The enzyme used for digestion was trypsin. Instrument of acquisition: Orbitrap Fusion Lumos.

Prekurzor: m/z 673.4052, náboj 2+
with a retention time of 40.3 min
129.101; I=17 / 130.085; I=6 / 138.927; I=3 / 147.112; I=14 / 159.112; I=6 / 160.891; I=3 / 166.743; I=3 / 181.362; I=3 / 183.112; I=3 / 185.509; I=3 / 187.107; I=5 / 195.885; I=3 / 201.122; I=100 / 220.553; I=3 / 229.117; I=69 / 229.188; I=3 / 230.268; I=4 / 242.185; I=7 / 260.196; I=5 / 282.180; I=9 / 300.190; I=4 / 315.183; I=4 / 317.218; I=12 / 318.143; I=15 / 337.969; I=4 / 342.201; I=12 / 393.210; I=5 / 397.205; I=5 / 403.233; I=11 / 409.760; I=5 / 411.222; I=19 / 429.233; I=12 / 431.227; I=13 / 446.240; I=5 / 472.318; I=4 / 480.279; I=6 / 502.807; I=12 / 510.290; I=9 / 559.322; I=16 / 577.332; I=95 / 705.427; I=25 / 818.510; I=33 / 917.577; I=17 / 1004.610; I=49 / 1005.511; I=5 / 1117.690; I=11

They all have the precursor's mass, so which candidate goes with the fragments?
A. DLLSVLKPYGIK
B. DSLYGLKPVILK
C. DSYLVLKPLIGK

Answer: A

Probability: 0.99
Explained peaks: y1-H2O = 129.101, y1-NH3 = 130.085, y1 = 147.112, int SV-CO = 159.112, int SV = 187.107, a2 = 201.122, b2 = 229.117, y2-H2O = 242.185, y2 = 260.196, y3-NH3 = 300.190, y3 = 317.218, int PYG = 318.143, b3 = 342.201, y7++ = 409.760, b4-H2O = 411.222, b4 = 429.233, int PYGI = 431.227, int KPYG = 446.240, y4 = 480.279, y9++ = 502.807, b5-H2O = 510.290, y5 = 577.332, y6 = 705.427, y7 = 818.510, y8 = 917.577, y9 = 1004.610, y10 = 1117.690